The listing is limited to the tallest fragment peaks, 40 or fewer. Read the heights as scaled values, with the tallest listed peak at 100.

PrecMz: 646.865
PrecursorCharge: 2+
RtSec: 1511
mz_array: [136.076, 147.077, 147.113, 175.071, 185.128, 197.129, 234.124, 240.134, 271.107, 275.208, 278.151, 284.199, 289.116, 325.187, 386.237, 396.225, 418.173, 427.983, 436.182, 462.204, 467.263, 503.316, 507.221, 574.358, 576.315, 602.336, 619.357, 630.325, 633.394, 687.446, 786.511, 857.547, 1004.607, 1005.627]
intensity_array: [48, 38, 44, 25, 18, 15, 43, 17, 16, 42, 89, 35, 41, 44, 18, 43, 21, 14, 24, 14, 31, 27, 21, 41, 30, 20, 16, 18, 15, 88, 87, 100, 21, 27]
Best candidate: SSNFAVLAVEKK (0.99)
Formula: C58H97N15O18
Monoisotopic mass: 1291.7136 Da
Share of listed intensity explained: 59%
Bonds covered: 9 of 11
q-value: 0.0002
Interpreted peaks:
y8: 857.547
y6: 687.446
y7: 786.511
y1: 147.113
y2: 275.208
b3: 289.116
y5: 574.358
a2: 147.077
int(AVL): 284.199
y4: 503.316
b2: 175.071
b4: 436.182
y9: 1004.607
b5: 507.221
b4-H2O: 418.173
y3-H2O: 386.237
int(LA): 185.128
b3-H2O: 271.107

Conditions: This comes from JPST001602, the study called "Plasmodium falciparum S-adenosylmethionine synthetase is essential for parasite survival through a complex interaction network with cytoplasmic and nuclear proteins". Sample details: organism: Plasmodium falciparum; strain: NF54; extract: streptavidin pull-down of biotinylated proteins; method: nanoLC-MS/MS Orbitrap Exploris 480 DDA positive mode. The protease here was trypsin. Fragmentation mode: HCD.